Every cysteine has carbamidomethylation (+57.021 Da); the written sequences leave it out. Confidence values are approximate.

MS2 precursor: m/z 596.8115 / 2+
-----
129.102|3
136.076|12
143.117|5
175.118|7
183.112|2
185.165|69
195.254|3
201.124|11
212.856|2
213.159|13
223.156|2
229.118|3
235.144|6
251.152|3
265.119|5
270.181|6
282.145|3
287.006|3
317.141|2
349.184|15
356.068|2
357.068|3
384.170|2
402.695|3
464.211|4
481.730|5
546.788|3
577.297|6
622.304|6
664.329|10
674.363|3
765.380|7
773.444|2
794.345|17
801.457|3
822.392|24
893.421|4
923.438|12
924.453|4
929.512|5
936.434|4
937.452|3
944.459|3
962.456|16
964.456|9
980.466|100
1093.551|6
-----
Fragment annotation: 175.118: y1 +R; 349.184: y3 +SS; 464.211: y4 +D; 577.297: y5 +L; 664.329: y6 +S; 765.380: y7 +T; 822.392: y8 +G; 923.438: y9 +T; 980.466: y10 +G; 1093.551: y11 +I; 213.159: b2 +VI; 270.181: b3 +G; 402.695: y8-H2O^2+; 962.456: y10-H2O; 481.730: y10-H2O^2+; 185.165: a2; 183.112: internal SL-H2O; 201.124: internal SL; 229.118: internal LD
Call: VIGTGTSLDSSR
Reliability: near certain
Close rivals: none found
PTMs: none | Calculated monoisotopic mass: 1191.6095 Da | Precursor mass error: -0.9 ppm | Cleavages seen: 10 of 11 | Neutral mass: 1191.608 Da | Residues whose order the peaks leave open: none

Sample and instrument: Protease used: trypsin. Recorded with HCD fragmentation (instrument: Q Exactive HF).